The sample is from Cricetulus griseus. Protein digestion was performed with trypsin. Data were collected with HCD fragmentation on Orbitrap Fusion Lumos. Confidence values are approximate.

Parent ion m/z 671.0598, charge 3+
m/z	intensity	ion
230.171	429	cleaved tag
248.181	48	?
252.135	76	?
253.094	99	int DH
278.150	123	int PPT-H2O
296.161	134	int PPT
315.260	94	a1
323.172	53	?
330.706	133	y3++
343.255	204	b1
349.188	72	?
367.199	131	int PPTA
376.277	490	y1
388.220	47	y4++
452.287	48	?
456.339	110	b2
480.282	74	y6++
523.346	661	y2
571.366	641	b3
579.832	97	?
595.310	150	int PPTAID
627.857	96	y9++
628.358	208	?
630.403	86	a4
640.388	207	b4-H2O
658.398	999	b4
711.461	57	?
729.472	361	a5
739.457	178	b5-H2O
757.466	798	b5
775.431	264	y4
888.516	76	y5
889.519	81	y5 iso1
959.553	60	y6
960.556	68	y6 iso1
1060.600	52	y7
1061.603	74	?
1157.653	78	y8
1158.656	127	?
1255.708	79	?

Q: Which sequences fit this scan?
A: [TMT6plex]-LLDSVPPTAIDHFK[TMT6plex]
Conf.: firm

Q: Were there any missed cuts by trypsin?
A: Zero missed sites.